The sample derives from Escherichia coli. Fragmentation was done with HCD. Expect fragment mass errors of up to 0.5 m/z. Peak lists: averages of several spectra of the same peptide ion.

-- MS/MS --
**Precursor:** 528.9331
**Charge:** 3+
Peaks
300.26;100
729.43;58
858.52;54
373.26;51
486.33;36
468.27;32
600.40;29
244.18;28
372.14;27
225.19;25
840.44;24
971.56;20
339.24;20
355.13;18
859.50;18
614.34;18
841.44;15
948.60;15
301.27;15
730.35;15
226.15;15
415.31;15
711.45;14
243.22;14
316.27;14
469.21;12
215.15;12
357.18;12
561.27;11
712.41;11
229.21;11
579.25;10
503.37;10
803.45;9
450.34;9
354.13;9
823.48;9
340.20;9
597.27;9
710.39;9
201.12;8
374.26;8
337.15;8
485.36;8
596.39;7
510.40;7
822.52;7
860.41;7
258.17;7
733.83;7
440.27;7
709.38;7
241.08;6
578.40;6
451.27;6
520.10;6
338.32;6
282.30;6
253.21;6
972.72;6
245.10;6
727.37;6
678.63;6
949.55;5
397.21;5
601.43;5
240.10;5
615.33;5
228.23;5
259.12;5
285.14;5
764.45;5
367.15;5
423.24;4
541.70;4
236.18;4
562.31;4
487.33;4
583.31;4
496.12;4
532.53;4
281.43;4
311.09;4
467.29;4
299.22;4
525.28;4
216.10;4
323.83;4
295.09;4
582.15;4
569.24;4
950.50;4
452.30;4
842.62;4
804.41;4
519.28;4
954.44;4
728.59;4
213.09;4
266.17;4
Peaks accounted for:
- y5, 600.40
- y6, 729.43
- y7, 858.52
- y8, 971.56
- b2, 243.22
- b3, 357.18
- b5, 614.34
- b6, 727.37
- y7-H2O, 840.44
- b2-H2O, 225.19
- b3-H2O, 339.24
- b5-NH3, 597.27
- a2, 215.15
- b4-H2O or y4-H2O, 468.27
- y5 M+1, 601.43
- b5 M+1, 615.33
- y6 M+1, 730.35
- y7-H2O M+1, 841.44
- y7 M+1, 859.50
- y8 M+1, 972.72
Shortlist:
1. ELNEQLEENL(+6.02)GYK | 0.99
Mods: a heavy SILAC label on L10
Calculated mass: 1583.7774 Da
From protein: Phosphoenolpyruvate carboxylase (ppc, P00864)